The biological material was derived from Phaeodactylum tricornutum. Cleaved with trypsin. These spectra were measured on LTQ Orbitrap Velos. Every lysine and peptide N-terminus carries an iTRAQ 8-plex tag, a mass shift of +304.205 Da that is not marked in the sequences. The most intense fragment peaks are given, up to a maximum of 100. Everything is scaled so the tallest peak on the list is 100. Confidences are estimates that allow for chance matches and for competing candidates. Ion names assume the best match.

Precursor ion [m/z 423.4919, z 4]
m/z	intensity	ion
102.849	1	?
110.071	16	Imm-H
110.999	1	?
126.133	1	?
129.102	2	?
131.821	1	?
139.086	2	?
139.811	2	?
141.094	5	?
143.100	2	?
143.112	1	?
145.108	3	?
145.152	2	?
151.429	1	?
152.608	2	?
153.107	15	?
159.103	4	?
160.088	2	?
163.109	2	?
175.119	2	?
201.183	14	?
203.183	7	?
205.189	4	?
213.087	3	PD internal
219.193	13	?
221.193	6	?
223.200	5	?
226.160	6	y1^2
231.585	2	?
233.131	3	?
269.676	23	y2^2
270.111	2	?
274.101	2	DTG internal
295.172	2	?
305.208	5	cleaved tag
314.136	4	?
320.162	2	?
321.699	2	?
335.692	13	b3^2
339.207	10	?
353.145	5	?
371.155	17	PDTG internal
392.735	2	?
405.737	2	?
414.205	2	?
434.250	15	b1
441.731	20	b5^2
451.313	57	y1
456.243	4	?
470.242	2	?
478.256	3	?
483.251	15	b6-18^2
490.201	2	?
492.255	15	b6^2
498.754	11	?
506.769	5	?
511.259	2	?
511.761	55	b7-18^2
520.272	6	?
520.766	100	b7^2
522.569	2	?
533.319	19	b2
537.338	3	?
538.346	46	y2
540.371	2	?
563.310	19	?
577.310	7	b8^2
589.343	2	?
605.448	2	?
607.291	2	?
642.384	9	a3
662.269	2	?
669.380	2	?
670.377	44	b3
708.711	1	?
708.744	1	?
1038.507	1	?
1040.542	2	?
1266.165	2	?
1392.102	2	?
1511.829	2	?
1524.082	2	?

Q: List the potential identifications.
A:
- Q[Deamidated]VHPDTGISK [secure]

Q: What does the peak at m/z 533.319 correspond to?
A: The ion b2 accounts for m/z 533.319: the first 2 residues (QV), charge 1+.

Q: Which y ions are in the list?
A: y1 and y2.